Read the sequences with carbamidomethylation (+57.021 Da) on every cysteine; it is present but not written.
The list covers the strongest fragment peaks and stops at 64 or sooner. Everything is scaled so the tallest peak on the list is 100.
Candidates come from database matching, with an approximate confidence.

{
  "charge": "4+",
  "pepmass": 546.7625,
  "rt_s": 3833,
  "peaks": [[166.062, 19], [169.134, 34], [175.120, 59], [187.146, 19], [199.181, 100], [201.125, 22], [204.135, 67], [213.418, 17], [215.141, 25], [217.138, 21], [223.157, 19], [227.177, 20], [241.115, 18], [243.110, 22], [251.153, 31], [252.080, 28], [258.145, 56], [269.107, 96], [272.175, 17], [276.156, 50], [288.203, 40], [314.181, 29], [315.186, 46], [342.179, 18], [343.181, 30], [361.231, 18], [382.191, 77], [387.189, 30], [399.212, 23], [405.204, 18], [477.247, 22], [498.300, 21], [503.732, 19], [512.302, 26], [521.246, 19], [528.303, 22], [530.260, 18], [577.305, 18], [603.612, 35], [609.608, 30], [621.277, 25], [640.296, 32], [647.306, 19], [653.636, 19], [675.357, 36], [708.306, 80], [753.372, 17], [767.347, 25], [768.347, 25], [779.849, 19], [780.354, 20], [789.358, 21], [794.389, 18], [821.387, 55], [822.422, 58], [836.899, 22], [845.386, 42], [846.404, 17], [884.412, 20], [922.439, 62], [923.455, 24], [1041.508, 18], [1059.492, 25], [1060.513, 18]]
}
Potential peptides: {"LLMHLEEMQHTISTDEEK": "high, 99%"}
Calculated monoisotopic mass: 2183.0239 Da
Error: -1.4 ppm
Intensity explained: 37%
Protein: Rho guanine nucleotide exchange factor 1 (ARHGEF1, Q92888)
Order taken from the database: L5-Q9, T14-D15, E17-K18
Explained peaks: a2+ (199.181), b2+ (227.177), y2-H2O+ (258.145), y2+ (276.156), internal LMH (382.191), y3-H2O+ (387.189), y3+ (405.204), y9-H2O++ (521.246), y9++ (530.260), y15+++ (609.608), y5+ (621.277), y6+ (708.306), y13-H2O++ (779.849), y13-H2O++ iso1 (780.354), y7+ (821.387), y14++ (845.386), y8+ (922.439), y9+ (1059.492)

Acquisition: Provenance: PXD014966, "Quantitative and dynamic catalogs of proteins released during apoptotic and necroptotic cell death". Sampled organism(s): Homo sapiens. Sample details: time: 7 h; method: label-free. Proteins were cut into peptides with trypsin. Note that fragmentation was by HCD.